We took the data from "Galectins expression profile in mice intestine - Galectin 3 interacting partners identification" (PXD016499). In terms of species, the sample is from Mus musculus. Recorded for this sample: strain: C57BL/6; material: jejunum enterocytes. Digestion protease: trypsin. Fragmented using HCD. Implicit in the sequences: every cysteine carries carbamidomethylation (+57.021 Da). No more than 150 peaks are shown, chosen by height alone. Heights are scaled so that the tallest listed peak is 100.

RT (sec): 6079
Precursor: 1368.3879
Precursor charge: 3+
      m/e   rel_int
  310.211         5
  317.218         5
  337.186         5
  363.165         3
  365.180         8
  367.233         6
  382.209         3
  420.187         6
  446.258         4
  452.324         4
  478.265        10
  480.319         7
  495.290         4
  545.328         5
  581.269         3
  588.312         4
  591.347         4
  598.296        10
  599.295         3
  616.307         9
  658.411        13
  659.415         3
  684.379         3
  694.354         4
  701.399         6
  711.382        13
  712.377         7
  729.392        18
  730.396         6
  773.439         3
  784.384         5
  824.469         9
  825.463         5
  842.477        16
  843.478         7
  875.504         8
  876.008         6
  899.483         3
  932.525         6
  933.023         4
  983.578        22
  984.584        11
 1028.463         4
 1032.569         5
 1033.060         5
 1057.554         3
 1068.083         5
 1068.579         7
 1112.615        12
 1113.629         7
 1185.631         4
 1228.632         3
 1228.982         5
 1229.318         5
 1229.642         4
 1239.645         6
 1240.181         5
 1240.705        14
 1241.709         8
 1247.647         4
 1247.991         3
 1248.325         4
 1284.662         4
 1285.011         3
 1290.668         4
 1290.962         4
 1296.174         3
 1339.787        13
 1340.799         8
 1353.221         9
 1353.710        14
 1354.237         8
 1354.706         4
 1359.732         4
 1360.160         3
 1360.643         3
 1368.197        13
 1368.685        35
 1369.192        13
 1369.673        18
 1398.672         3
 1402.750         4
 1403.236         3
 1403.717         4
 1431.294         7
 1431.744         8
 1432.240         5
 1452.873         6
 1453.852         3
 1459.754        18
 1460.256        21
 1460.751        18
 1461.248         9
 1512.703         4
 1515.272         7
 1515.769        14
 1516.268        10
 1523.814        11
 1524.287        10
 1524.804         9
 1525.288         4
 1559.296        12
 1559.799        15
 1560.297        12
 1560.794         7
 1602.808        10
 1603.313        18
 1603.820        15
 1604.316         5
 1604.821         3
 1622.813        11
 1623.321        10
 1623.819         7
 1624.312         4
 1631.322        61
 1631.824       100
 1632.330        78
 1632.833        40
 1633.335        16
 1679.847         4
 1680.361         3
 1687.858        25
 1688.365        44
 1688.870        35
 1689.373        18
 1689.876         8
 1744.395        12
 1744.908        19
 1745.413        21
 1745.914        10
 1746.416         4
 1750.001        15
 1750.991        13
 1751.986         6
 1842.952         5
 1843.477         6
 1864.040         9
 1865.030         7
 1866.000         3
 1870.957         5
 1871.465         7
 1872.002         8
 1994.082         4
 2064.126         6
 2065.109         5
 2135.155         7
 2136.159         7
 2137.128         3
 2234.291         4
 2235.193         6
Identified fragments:
y3 317.218
y4 446.258
y5 545.328
y6 658.411
y7 773.439
y9 983.578
y10 1112.615
y11 1240.705
y12 1339.787
y13 1452.873
y16 1750.001
y16 2+ 875.504
y17 1864.040
y17 2+ 932.525
y19 2064.126
y19 2+ 1032.569
y20 2135.155
y20 2+ 1068.083
y23 2+ 1239.645
y24 2+ 1296.174
y25 2+ 1353.221
y26 2+ 1402.750
y28 2+ 1459.754
y29 2+ 1523.814
y30 2+ 1559.296
y31 2+ 1602.808
y32 2+ 1631.322
y33 2+ 1687.858
y34 2+ 1744.395
b3 363.165
b4 420.187
b6 616.307
b7 729.392
b8 842.477
b9 899.483
b11 1057.554
b12 1185.631
y29-NH3 2+ 1515.272
y32-NH3 2+ 1622.813
b6-H2O 598.296
b7-H2O 711.382
b8-H2O 824.469
a6 588.312
a7 701.399
int PVL 310.211
int GPVL 367.233
int QGPV 382.209
int PVLIG 480.319
b6-H2O M+1 599.295
y6 M+1 659.415
b7 M+1 730.396
b8 M+1 843.478
y16 2+ M+1 876.008
y17 2+ M+1 933.023
y9 M+1 984.584
y20 2+ M+1 1068.579
y11 M+1 1241.709
y12 M+1 1340.799
y28 2+ M+1 1460.256
y28 2+ M+2 1460.751
y28 2+ M+3 1461.248
y29-NH3 2+ M+1 1515.769
y29-NH3 2+ M+2 1516.268
y30 2+ M+1 1559.799
y30 2+ M+2 1560.297
y30 2+ M+3 1560.794
y31 2+ M+1 1603.313
y31 2+ M+2 1603.820
y31 2+ M+3 1604.316
y32-NH3 2+ M+1 1623.321
y32-NH3 2+ M+2 1623.819
y32-NH3 2+ M+3 1624.312
y32 2+ M+1 1631.824
y32 2+ M+2 1632.330
y32 2+ M+3 1632.833
y33 2+ M+1 1688.365
y33 2+ M+2 1688.870
y33 2+ M+3 1689.373
y34 2+ M+1 1744.908
y34 2+ M+2 1745.413
y34 2+ M+3 1745.914
y16 M+1 1750.991
y16 M+2 1751.986
y17 M+1 1865.030
y20 M+1 2136.159
Candidate: SFQGPVLIGSAQGGVNIEDVAAENPEAIVKEPIDIVEGIK (near certain, 99%)
Modifications: none
Mass error: -1.3 ppm
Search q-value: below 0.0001
Protein match: Succinate--CoA ligase [ADP-forming] subunit beta, mitochondrial (Sucla2, Q9Z2I9)
Residues: 176-215
Species: Mus musculus
Observed mass: 4102.142 Da